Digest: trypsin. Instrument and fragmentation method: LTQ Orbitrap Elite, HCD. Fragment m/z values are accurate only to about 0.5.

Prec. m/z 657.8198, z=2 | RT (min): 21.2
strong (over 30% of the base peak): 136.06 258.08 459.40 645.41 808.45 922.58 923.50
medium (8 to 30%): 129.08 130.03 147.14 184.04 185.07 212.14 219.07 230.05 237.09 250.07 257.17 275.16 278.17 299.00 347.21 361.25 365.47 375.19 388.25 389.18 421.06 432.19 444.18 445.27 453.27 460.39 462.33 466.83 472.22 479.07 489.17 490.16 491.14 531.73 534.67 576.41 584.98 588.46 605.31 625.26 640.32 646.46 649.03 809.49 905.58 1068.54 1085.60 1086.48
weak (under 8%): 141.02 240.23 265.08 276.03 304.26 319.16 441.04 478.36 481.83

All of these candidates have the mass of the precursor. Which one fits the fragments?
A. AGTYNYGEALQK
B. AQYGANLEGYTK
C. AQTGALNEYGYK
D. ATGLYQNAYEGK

A, that is, AGTYNYGEALQK. The b and y ions that match come to 11 for A, 3 for B, 3 for C and 4 for D.

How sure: firm
Explained peaks:
mz,ion
147.14,y1
275.16,y2
388.25,y3
459.40,y4
588.46,y5
645.41,y6
808.45,y7
922.58,y8
1085.60,y9
129.08,b2
230.05,b3
257.17,y2-H2O
1068.54,y9-NH3
212.14,b3-H2O
375.19,b4-H2O
489.17,b5-H2O
490.16,b5-NH3
649.03,precursor-H2O++
136.06,Y immonium
460.39,y4 isotope
491.14,b5-NH3 isotope
646.46,y6 isotope
809.49,y7 isotope
923.50,y8 isotope
1086.48,y9 isotope